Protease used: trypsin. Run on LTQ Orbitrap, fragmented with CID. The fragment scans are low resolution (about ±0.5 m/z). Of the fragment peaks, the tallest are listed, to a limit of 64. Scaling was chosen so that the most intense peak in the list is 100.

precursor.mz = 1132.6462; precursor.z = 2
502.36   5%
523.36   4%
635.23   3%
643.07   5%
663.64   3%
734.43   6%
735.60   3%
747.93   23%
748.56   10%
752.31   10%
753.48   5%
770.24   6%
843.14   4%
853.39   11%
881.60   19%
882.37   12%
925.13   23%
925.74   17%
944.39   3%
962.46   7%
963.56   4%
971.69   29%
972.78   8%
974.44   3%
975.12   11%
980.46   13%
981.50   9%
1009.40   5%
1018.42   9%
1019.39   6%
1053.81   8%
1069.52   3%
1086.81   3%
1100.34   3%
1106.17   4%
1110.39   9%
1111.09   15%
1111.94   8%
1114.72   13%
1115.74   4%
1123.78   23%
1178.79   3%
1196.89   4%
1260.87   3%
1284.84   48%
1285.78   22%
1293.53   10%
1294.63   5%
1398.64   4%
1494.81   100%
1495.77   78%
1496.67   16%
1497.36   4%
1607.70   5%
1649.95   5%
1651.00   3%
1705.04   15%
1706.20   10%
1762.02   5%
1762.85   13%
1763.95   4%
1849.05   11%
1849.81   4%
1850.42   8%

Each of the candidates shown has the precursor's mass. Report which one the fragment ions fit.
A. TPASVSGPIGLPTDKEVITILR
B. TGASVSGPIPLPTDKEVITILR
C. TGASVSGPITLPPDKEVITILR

Candidate B. Matching b and y ions: 12 for A, 24 for B and 21 for C.

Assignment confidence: 99%
Annotation: 502.36 y4, 643.07 y11(2+), 747.93 y13(2+), 752.31 b9-H2O, 753.48 b9-H2O isotope, 770.24 b9, 853.39 y15(2+), 881.60 y16(2+), 925.13 y17(2+), 962.46 b11-H2O, 963.56 b11-H2O isotope, 971.69 y8, 972.78 y8 isotope, 974.44 y18(2+), 980.46 b11, 981.50 b11 isotope, 1018.42 y19(2+), 1053.81 y20(2+), 1069.52 y9-NH3, 1086.81 y9, 1123.78 precursor-H2O(2+), 1178.79 b13, 1284.84 y11, 1285.78 y11 isotope, 1293.53 b14, 1294.63 b14 isotope, 1494.81 y13, 1495.77 y13 isotope, 1649.95 b17, 1651.00 b17 isotope, 1705.04 y15, 1706.20 y15 isotope, 1762.02 y16, 1762.85 b18, 1763.95 b18 isotope, 1849.05 y17